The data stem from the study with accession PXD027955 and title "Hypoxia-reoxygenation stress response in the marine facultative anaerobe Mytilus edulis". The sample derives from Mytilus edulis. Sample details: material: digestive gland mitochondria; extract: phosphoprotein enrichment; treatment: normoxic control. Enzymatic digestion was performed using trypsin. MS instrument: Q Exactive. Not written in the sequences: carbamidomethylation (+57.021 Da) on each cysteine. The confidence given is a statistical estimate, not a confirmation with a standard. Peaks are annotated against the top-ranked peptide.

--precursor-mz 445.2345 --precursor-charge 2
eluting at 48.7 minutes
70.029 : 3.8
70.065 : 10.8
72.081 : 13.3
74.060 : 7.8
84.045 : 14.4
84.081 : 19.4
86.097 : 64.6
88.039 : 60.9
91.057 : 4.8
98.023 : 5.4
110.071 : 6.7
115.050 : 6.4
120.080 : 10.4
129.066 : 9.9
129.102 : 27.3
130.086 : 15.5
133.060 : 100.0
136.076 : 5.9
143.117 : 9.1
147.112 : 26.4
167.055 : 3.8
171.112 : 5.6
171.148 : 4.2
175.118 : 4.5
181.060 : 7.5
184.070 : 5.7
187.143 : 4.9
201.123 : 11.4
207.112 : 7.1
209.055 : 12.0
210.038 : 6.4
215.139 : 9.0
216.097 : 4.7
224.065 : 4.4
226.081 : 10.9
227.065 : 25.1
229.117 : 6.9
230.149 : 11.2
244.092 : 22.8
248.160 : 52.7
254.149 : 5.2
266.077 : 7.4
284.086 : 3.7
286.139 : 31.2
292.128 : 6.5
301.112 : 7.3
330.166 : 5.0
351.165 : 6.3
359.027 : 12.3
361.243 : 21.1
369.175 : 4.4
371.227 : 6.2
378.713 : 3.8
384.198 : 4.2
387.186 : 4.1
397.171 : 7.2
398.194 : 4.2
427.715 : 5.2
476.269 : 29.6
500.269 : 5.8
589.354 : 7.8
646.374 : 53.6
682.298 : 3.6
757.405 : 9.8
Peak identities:
* 74.060 = immonium T
* 84.045 = immonium Q-NH3
* 84.081 = immonium K-NH3
* 86.097 = immonium L/I
* 88.039 = a1
* 129.102 = y1-H2O
* 130.086 = y1-NH3
* 143.117 = int. GI-CO
* 147.112 = y1
* 171.112 = int. GI
* 187.143 = int. IT-CO
* 201.123 = int. ID-CO
* 215.139 = int. IT
* 216.097 = a2
* 226.081 = b2-H2O
* 227.065 = b2-NH3
* 229.117 = int. ID
* 230.149 = y2-H2O
* 244.092 = b2
* 248.160 = y2
* 284.086 = b3-NH3
* 286.139 = int. GID
* 301.112 = b3
* 330.166 = int. DIT
* 361.243 = y3
* 378.713 = y7-H2O(2+)
* 397.171 = b4-NH3
* 476.269 = y4
* 589.354 = y5
* 646.374 = y6
* 757.405 = y7-NH3
Putative IDs:
1. DQGIDITK - firm
Mods: none
Monoisotopic mass: 888.4553 Da
Precursor error: -0.9 ppm
Explained intensity: 66%
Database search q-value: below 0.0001
Source protein: DnaK (MEDL_37204, A0A8S3T4L3)
Neutral mass: 888.454 Da